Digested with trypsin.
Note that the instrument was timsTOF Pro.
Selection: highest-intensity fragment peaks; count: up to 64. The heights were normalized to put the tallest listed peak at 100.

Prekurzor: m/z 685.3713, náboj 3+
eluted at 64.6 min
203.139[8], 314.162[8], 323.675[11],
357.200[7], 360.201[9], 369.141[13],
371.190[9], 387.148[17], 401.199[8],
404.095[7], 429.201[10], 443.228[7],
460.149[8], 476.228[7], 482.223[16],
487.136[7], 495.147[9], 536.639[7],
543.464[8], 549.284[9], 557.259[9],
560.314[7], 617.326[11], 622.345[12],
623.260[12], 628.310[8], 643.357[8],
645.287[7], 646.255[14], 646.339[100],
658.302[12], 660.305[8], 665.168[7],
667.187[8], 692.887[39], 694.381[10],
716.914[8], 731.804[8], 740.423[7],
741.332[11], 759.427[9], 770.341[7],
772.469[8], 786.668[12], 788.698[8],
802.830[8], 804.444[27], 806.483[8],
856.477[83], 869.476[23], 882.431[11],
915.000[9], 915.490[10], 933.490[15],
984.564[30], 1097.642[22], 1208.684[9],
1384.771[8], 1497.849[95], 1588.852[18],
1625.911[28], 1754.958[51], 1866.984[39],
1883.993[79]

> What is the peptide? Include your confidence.
1) GIEEQLGTEIKPIPSSIDK | 0.99

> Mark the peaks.
ion	m/z
y6^2	323.68
internal-EEQ-H2O	369.14
internal-EQL	371.19
internal-EEQ	387.15
b4	429.20
y5	549.28
b5	557.26
y6	646.34
y13^2	692.89
y14-H2O^2	740.42
y7	759.43
y15-H2O^2	804.44
y8	856.48
y16-NH3^2	869.48
y17-H2O^2	933.49
y9	984.56
y10	1097.64
y11-H2O	1208.68
y13	1384.77
y14	1497.85
y15	1625.91
y16	1754.96
y17-NH3	1866.98
y17	1883.99